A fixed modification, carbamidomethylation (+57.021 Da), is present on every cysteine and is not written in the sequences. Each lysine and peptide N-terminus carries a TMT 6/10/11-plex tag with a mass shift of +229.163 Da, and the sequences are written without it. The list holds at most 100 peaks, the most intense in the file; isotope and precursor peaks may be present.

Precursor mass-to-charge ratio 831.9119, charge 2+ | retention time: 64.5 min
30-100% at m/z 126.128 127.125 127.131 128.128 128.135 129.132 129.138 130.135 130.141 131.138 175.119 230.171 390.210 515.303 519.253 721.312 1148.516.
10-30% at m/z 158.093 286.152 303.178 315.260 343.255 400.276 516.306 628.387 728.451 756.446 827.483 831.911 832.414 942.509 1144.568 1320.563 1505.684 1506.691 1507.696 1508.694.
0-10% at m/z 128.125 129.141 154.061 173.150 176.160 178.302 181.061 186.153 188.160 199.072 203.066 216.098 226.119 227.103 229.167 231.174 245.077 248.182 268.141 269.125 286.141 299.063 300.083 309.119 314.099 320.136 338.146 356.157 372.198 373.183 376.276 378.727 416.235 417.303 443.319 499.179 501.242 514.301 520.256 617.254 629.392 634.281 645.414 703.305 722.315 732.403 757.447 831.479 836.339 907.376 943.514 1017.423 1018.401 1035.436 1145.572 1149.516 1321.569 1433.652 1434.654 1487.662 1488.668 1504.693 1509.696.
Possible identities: {"LGDLQADSDESQR": "almost certain"}
Modified residues: only the fixed ones | Monoisotopic mass: 1661.8059 Da | Intensity explained: 85% | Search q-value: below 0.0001 | Stretches of unproven order: none
Peak identities:
m/z 126.13: reporter ion
m/z 127.13: reporter ion
m/z 127.13: reporter ion
m/z 128.13: reporter ion
m/z 128.13: reporter ion
m/z 128.14: reporter ion
m/z 129.13: reporter ion
m/z 129.14: reporter ion
m/z 129.14: reporter ion
m/z 130.14: reporter ion
m/z 130.14: reporter ion
m/z 131.14: reporter ion
m/z 158.09: y1-NH3
m/z 175.12: y1
m/z 203.07: internal-DS
m/z 216.10: internal-SQ
m/z 230.17: tag ion
m/z 231.17: tag ion isotope
m/z 245.08: internal-DE
m/z 286.14: internal-GDL
m/z 286.15: y2-NH3
m/z 303.18: y2
m/z 315.26: a1
m/z 343.26: b1
m/z 372.20: y3-H2O
m/z 373.18: y3-NH3
m/z 390.21: y3
m/z 400.28: b2
m/z 501.24: y4-H2O
m/z 515.30: b3
m/z 516.31: b3 isotope
m/z 519.25: y4
m/z 520.26: y4 isotope
m/z 617.25: y5-NH3
m/z 628.39: b4
m/z 629.39: b4 isotope
m/z 634.28: y5
m/z 703.31: y6-H2O
m/z 721.31: y6
m/z 722.32: y6 isotope
m/z 728.45: a5
m/z 756.45: b5
m/z 757.45: b5 isotope
m/z 827.48: b6
m/z 831.91: prec^2
m/z 832.41: prec^2 isotope
m/z 836.34: y7
m/z 907.38: y8
m/z 942.51: b7
m/z 943.51: b7 isotope
m/z 1017.42: y9-H2O
m/z 1018.40: y9-NH3
m/z 1035.44: y9
m/z 1144.57: b9
m/z 1145.57: b9 isotope
m/z 1148.52: y10
m/z 1149.52: y10 isotope
m/z 1320.56: y12
m/z 1321.57: y12 isotope

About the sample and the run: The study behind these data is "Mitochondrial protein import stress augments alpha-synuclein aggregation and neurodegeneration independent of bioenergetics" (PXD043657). Taxon: Mus musculus. Peptides were generated by digestion with trypsin. MS/MS acquired on Orbitrap Fusion Lumos.